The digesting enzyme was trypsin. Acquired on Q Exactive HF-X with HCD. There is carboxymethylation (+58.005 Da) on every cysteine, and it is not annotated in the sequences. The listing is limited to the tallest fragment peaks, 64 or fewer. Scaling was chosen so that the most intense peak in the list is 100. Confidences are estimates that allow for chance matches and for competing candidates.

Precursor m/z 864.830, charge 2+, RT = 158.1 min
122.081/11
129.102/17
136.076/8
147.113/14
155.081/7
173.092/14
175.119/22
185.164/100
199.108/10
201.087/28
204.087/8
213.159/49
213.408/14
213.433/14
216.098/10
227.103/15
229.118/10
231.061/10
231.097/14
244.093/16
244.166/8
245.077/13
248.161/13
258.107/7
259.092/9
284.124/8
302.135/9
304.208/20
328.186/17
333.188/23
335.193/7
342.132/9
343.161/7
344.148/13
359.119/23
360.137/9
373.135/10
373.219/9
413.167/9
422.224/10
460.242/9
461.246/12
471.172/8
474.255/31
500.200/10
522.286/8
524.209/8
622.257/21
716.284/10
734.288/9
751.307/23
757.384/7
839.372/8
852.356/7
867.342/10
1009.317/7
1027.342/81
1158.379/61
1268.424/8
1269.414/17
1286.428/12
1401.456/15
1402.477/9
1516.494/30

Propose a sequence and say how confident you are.
VLDDQMCDECQGTR
P(correct): 99%

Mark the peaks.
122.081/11 [?]
129.102/17 [?]
136.076/8 [?]
147.113/14 [?]
155.081/7 [?]
173.092/14 [?]
175.119/22 [y1]
185.164/100 [a2]
199.108/10 [?]
201.087/28 [?]
204.087/8 [?]
213.159/49 [b2]
213.408/14 [?]
213.433/14 [?]
216.098/10 [int(DQ-CO)]
227.103/15 [?]
229.118/10 [int(LD)]
231.061/10 [int(DD)]
231.097/14 [?]
244.093/16 [int(DQ)]
244.166/8 [?]
245.077/13 [int(DE)]
248.161/13 [?]
258.107/7 [?]
259.092/9 [?]
284.124/8 [?]
302.135/9 [?]
304.208/20 [?]
328.186/17 [b3]
333.188/23 [y3]
335.193/7 [?]
342.132/9 [?]
343.161/7 [?]
344.148/13 [?]
359.119/23 [int(DDQ)]
360.137/9 [?]
373.135/10 [?]
373.219/9 [?]
413.167/9 [?]
422.224/10 [?]
460.242/9 [?]
461.246/12 [y4]
471.172/8 [?]
474.255/31 [?]
500.200/10 [?]
522.286/8 [?]
524.209/8 [?]
622.257/21 [y5]
716.284/10 [?]
734.288/9 [y6-NH3]
751.307/23 [y6]
757.384/7 [?]
839.372/8 [?]
852.356/7 [?]
867.342/10 [?]
1009.317/7 [y8-H2O]
1027.342/81 [y8]
1158.379/61 [y9]
1268.424/8 [b10]
1269.414/17 [y10-NH3]
1286.428/12 [y10]
1401.456/15 [y11]
1402.477/9 [?]
1516.494/30 [y12]